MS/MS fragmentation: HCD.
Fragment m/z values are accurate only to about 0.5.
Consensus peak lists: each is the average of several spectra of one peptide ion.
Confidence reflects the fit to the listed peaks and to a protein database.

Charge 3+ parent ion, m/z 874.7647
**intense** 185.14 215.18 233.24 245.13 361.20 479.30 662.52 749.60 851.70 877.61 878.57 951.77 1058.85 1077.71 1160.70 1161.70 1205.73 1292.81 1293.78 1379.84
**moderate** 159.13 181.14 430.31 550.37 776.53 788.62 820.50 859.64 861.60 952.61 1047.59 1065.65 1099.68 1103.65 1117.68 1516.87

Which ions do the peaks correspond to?
- 662.52: y5+
- 749.60: y6+ +S
- 877.61: y7+ +Q
- 1077.71: y9+ +SL
- 1205.73: y10+ +Q
- 1292.81: y11+ +S
- 1379.84: y12+ +S
- 1516.87: y13+ +H
- 851.70: y15++ +GQ
- 951.77: y17++ +LS
- 1058.85: y19++ +IT
- 245.13: b2+ +DE
- 859.64: y7-H2O+
- 479.30: a4+
- 878.57: y7+ M+1
- 1293.78: y11+ M+1

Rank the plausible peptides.
DEDFITLSGQHSSQSLQSLFNLR
Est. probability: 0.99